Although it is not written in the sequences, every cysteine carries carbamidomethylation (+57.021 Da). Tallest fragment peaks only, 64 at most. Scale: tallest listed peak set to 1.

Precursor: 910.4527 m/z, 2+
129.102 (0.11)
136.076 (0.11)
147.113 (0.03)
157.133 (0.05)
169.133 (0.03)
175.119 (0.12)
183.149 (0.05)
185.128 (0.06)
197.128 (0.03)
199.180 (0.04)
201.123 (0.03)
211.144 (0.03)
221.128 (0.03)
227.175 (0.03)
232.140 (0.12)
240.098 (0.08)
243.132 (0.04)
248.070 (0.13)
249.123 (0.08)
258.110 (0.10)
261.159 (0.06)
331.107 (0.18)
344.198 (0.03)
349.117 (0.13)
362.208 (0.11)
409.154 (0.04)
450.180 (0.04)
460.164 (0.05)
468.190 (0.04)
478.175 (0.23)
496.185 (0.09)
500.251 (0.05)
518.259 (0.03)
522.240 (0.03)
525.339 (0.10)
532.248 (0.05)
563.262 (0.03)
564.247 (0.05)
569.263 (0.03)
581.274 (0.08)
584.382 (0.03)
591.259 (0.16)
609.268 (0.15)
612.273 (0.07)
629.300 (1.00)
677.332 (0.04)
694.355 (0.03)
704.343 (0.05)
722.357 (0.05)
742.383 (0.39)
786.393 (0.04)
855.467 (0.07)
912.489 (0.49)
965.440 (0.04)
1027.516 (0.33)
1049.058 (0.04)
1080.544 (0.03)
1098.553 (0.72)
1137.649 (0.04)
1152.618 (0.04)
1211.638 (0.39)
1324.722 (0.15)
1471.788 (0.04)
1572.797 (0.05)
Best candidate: SCTFLIADGILPGNEGR
Conf.: 0.99
PTMs: only the fixed ones | Elemental formula: C78H126N22O26S | Monoisotopic mass: 1818.8934 Da | Error: -1.4 ppm | Share of listed intensity explained: 83% | Residues whose order the peaks leave open: S1-C2, G13-E15
Peak labels:
| m/z | ion |
|---|---|
| 175.119 | y1 |
| 232.140 | y2 |
| 532.248 | y5 |
| 629.300 | y6 |
| 742.383 | y7 |
| 855.467 | y8 |
| 912.489 | y9 |
| 1027.516 | y10 |
| 1098.553 | y11 |
| 1211.638 | y12 |
| 1324.722 | y13 |
| 1471.788 | y14 |
| 248.070 | b2 |
| 349.117 | b3 |
| 496.185 | b4 |
| 609.268 | b5 |
| 722.357 | b6 |
| 965.440 | b9 |
| 612.273 | y6-NH3 |
| 1080.544 | y11-H2O |
| 331.107 | b3-H2O |
| 478.175 | b4-H2O |
| 591.259 | b5-H2O |
| 704.343 | b6-H2O |
| 468.190 | a4 |
| 581.274 | a5 |
| 694.355 | a6 |
| 157.133 | internal IA-CO |
| 183.149 | internal LP-CO |
| 185.128 | internal IA |
| 199.180 | internal LI-CO |
| 211.144 | internal LP |
| 221.128 | internal TF-CO |
| 227.175 | internal LI |
| 249.123 | internal TF |
| 261.159 | internal FL |
| 344.198 | internal TFL-H2O |
| 362.208 | internal TFL |
| 409.154 | internal CTF |
| 522.240 | internal CTFL |

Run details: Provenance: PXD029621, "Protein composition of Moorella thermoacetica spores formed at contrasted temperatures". The sample was sourced from Moorella thermoacetica ATCC 39073. Sample conditions: strain: ATCC 39073; material: spores; treatment: sporulation at 55 °C; medium: meat liver agar; extract: total spore protein extract. The peptides result from digestion with trypsin. Fragment spectra were generated by HCD and measured on Exactive Plus.